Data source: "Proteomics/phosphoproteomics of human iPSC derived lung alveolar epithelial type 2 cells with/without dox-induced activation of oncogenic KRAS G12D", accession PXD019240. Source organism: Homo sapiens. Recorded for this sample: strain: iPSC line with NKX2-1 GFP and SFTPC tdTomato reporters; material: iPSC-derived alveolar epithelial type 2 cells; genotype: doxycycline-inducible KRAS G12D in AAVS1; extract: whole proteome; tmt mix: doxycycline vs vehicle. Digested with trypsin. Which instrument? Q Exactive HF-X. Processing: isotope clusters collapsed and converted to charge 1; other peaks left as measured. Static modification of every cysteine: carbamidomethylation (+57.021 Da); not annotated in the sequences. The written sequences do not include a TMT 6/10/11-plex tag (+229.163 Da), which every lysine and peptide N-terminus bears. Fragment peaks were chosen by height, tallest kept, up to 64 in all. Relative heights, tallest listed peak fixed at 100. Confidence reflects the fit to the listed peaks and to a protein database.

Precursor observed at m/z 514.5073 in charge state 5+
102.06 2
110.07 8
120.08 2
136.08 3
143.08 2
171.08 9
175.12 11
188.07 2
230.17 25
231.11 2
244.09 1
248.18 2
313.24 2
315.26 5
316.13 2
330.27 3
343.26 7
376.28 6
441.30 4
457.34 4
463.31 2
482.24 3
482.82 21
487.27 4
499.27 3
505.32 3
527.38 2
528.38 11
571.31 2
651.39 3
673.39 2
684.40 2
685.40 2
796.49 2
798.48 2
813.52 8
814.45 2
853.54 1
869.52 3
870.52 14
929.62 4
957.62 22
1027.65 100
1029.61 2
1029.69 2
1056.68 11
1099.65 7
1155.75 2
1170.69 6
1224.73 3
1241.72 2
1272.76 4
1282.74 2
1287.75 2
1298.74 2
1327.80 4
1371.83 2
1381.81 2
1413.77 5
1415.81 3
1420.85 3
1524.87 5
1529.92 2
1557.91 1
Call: AGELKVVN[+0.9840]GAAASQPPSKR [very strong]
PTMs: deamidation on N8 | Calculated monoisotopic mass: 2567.5004 Da | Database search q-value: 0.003 | Protein: Splicing factor 3B subunit 1 (SF3B1, O75533) | Protein's organism: Homo sapiens | Observed mass: 2567.500 Da | Order taken from the database: A1-E3, L4-K5, A12-Q14, P15-K18
Identified fragments:
175.12 y1
813.52 y5
1099.65 y8
1170.69 y9
1241.72 y10
1298.74 y11
1413.77 y12
487.27 b3
957.62 b5
1056.68 b6
1155.75 b7
1327.80 b9
796.49 y5-NH3
1381.81 b10-NH3
929.62 a5
244.09 internal N[+0.9840]GA
102.06 immonium E
230.17 cleaved tag